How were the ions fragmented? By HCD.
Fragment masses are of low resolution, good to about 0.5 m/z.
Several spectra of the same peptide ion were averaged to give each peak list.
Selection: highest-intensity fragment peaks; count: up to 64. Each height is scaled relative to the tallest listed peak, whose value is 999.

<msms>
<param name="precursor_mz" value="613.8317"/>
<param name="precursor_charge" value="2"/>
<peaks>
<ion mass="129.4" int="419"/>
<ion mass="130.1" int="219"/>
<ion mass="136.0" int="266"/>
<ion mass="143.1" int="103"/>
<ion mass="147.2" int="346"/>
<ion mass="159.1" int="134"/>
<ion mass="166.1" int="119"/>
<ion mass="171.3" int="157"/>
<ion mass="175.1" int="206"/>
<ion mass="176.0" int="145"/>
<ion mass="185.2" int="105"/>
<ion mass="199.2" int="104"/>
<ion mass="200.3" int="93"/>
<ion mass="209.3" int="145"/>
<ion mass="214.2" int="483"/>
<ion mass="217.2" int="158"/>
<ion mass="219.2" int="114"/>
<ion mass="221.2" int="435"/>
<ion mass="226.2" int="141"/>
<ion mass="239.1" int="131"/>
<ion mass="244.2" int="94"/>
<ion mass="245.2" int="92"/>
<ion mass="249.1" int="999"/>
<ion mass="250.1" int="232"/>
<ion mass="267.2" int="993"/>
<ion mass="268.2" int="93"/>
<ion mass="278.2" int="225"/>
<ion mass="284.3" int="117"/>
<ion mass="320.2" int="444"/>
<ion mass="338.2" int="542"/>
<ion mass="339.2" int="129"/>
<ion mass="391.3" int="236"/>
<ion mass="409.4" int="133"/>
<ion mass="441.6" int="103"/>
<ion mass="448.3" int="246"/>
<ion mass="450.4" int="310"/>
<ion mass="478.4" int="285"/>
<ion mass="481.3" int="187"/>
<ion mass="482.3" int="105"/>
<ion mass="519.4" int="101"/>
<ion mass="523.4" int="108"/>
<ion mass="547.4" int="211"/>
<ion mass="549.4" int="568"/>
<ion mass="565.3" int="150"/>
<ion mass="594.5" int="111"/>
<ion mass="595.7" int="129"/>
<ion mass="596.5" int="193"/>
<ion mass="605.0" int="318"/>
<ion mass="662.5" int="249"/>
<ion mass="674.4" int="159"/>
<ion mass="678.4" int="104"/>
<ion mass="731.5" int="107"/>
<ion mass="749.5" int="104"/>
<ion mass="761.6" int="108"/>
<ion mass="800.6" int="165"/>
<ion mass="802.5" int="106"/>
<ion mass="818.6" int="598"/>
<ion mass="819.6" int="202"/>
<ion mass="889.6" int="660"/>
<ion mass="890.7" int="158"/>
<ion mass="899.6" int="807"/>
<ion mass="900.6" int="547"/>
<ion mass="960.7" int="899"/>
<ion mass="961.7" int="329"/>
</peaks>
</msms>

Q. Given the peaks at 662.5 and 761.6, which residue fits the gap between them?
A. The two peaks differ by 99.1; this matches valine (V), residue mass 99.1.

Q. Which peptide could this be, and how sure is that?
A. EHAAGVLASLMK, 99%

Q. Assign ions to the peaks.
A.
- 249.1: b2-H2O
- 267.2: b2
- 960.7: y10
- 889.6: y9
- 818.6: y8
- 549.4: y5
- 338.2: b3
- 320.2: b3-H2O
- 147.2: y1
- 961.7: y10 iso1
- 605.0: parent-H2O 2+
- 478.4: y4
- 662.5: y6
- 448.3: b5-H2O
- 391.3: y3 or b4-H2O
- 278.2: y2
- 130.1: y1-NH3
- 547.4: b6-H2O
- 819.6: y8 iso1
- 890.7: y9 iso1
- 565.3: b6
- 409.4: b4
- 239.1: a2
- 761.6: y7
- 731.5: b8-H2O
- 749.5: b8
- 678.4: b7

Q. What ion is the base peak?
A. The peak at m/z 249.1 belongs to b2-H2O, i.e. the first 2 residues (EH), charge 1+ after loss of water.

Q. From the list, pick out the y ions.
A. y1, y2, y4, y5, y6, y7, y8, y9 and y10.